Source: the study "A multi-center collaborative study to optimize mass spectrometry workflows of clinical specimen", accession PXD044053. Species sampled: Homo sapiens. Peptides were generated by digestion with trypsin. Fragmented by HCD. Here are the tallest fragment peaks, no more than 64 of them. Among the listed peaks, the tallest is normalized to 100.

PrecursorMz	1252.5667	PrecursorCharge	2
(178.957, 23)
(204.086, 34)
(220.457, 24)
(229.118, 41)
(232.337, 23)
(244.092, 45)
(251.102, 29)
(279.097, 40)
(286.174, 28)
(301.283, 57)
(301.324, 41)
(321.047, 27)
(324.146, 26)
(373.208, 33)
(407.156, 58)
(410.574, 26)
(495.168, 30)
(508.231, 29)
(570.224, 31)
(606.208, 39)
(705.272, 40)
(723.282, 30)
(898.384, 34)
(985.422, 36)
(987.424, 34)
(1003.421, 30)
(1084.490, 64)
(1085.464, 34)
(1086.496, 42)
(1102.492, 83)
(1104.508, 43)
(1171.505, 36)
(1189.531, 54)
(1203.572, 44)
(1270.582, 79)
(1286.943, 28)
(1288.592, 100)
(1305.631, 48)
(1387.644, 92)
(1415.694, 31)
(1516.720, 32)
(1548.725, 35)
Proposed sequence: SPHWGSTYSVSVVETDYDQYAL, probability 90%
Molecular formula: C113H158N26O39
Calculated mass: 2503.1179 Da
Matched intensity: 47%
Bonds covered: 7 of 21
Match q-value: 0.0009
Protein: Prostaglandin-H2 D-isomerase (PTGDS, P41222)
Residues: 109-130
Species: Homo sapiens
Stretches of unproven order: S1-W4, G5-S9, T15-L22
Explained peaks:
508.23,b4+
1003.42,b9+
1102.49,b10+
1189.53,b11+
1288.59,b12+
1387.64,b13+
1516.72,b14+
898.38,b8-H2O+
985.42,b9-H2O+
1084.49,b10-H2O+
1171.51,b11-H2O+
1270.58,b12-H2O+
286.17,VSV internal
373.21,SVSV internal
407.16,YDQ internal
495.17,TDYD internal